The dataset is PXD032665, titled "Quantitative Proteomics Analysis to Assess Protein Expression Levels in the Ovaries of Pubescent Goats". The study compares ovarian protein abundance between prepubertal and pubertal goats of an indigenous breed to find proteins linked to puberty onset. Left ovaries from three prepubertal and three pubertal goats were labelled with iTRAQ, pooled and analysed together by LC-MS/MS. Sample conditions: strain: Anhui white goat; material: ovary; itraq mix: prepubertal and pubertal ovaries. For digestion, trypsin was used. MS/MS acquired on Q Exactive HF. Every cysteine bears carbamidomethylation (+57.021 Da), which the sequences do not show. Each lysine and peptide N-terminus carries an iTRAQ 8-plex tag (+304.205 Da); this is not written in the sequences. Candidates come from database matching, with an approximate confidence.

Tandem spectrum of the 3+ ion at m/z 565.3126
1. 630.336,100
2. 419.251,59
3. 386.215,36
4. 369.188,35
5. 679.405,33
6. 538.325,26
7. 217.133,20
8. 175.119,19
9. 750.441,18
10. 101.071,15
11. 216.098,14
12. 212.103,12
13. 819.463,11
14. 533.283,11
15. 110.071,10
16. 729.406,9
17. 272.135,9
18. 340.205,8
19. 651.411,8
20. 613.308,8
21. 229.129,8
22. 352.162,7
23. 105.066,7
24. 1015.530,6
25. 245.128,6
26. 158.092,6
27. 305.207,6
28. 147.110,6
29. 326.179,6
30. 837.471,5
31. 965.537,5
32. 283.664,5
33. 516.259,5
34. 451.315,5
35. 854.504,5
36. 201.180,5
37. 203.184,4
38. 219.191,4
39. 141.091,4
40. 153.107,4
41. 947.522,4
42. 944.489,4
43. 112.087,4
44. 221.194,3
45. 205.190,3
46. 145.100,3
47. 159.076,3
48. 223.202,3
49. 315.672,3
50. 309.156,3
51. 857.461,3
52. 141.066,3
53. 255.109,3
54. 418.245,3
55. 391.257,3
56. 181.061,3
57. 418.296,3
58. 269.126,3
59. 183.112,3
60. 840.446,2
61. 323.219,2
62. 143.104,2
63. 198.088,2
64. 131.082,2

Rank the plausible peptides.
NFLASQVPFPNR - high

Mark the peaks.
175.119,y1
386.215,y3
533.283,y4
630.336,y5
315.672,y5^2+
729.406,y6
857.461,y7
944.489,y8
1015.530,y9
419.251,b1
679.405,b3
750.441,b4
837.471,b5
965.537,b6
158.092,y1-17
272.135,y2-17
369.188,y3-17
516.259,y4-17
613.308,y5-17
840.446,y7-17
819.463,b5-18
947.522,b6-18
391.257,a1
538.325,a2
651.411,a3
131.082,internal AS-28
141.066,internal AS-18
159.076,internal AS
198.088,internal SQ-18
212.103,internal PN
216.098,internal SQ
217.133,internal PF-28
245.128,internal PF
101.071,immonium Q
112.087,immonium R-17